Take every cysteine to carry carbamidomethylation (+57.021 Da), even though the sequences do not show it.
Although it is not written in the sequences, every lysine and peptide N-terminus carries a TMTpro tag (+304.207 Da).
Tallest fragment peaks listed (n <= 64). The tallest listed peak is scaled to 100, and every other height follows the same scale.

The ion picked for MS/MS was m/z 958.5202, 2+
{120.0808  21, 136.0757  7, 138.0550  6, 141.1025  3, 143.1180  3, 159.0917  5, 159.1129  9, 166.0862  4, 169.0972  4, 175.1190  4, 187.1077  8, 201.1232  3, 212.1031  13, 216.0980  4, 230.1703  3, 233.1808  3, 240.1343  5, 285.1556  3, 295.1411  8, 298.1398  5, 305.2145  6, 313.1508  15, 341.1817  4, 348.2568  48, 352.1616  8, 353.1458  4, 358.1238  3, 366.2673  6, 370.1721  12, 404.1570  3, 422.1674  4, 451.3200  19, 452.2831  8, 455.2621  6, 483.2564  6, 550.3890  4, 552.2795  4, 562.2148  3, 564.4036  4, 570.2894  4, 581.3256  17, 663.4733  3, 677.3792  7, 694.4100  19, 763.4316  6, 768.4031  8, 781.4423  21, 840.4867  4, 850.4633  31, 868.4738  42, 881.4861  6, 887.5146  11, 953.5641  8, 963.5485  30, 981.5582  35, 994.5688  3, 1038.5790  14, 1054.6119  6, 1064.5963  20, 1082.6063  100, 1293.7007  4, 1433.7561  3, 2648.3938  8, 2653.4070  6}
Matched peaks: 166.0862 is y1, 452.2831 is b1, 581.3256 is b2, 694.4100 is b3, 781.4423 is b4, 868.4738 is b5, 981.5582 is b6, 1082.6063 is b7, 1293.7007 is b9, 763.4316 is b4-H2O, 850.4633 is b5-H2O, 963.5485 is b6-H2O, 1064.5963 is b7-H2O, 1433.7561 is b11-H2O, 953.5641 is a6, 1054.6119 is a7, 159.1129 is internal-SV-CO, 169.0972 is internal-SV-H2O, 187.1077 is internal-SV, 201.1232 is internal-LS, 212.1031 is internal-PN, 216.0980 is internal-NT, 295.1411 is internal-TPN-H2O, 313.1508 is internal-TPN, 370.1721 is internal-PNTG, 483.2564 is internal-PNTGI, 570.2894 is internal-PNTGIS, 120.0808 is imm(F), 305.2145 is intact tag
ID: FELSSITPNTGISVF (confidence 99%)
Modifications: only the fixed ones
Chemical formula: C82[13C]7H139N17[15N]2O27
Monoisotopic mass: 1915.0263 Da
Matched intensity: 66%
Cleavages seen: 9 of 14
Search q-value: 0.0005
Species: Rattus norvegicus
Precursor neutral mass: 1915.026 Da
Peptide ends: one end was not made by the enzyme

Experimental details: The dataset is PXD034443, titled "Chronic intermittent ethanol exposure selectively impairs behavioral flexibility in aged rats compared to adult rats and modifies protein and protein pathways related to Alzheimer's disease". Sample organism: Rattus norvegicus. The sample: material: hippocampus; time: aged (70 weeks old at start); tmt mix: ethanol gavage and water gavage rats; fraction: 10. The digesting enzyme was trypsin. For these measurements the instrument was Q Exactive HF.